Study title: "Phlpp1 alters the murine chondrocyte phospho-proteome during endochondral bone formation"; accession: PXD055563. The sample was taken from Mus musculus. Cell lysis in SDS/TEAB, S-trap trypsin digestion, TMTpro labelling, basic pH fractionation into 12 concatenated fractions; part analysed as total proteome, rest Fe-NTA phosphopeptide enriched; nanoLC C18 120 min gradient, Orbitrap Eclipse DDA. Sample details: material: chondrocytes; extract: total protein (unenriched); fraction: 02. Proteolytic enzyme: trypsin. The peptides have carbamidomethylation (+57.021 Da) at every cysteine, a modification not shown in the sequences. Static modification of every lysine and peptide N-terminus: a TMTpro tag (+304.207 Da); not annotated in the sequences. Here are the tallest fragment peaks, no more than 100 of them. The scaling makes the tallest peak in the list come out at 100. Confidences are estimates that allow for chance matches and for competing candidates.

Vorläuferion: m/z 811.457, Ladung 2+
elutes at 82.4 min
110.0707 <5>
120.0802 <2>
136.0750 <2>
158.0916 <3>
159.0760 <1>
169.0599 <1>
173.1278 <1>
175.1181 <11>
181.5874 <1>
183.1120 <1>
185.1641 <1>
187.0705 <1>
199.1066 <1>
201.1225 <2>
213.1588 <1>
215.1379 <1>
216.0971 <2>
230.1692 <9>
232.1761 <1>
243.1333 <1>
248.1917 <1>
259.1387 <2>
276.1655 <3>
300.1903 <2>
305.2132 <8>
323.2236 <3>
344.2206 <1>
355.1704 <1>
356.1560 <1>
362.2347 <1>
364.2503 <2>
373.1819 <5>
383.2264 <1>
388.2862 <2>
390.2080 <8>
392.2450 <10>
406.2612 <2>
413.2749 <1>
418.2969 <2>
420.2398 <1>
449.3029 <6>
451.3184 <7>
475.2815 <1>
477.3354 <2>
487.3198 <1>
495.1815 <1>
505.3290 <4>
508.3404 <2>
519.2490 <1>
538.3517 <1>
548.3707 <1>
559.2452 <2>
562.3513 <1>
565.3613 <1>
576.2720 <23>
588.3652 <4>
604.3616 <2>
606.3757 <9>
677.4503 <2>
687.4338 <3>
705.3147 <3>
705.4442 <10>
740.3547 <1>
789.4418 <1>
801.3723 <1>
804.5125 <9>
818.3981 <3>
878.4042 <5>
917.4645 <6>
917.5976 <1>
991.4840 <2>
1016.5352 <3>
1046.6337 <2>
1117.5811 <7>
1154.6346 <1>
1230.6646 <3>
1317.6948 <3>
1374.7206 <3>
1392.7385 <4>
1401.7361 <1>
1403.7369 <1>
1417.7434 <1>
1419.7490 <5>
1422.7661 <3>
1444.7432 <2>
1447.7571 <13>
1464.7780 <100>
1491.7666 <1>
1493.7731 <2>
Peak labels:
158.0916	y1-NH3
175.1181	y1
259.1387	y2-NH3
276.1655	y2
300.1903	int. TVV
305.2132	whole tag
364.2503	a1
373.1819	y3-NH3
390.2080	y3
392.2450	b1
413.2749	int. ITVV
477.3354	a2
487.3198	b2-H2O
505.3290	b2
519.2490	y4
559.2452	y5-NH3
576.2720	y5
588.3652	b3-H2O
606.3757	b3
677.4503	a4
687.4338	b4-H2O
705.3147	y6
705.4442	b4
801.3723	y7-NH3
804.5125	b5
818.3981	y7
917.4645	y8
917.5976	b6
1016.5352	y9
1046.6337	b7
1117.5811	y10
1230.6646	y11
Ranking: {"SITVVLEGENTR": "99%"}
Mods: only the fixed ones
Explained intensity: 40%
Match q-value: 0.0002
Taxon: Mus musculus
Neutral mass: 1620.899 Da
Order not fixed by the main ion series: none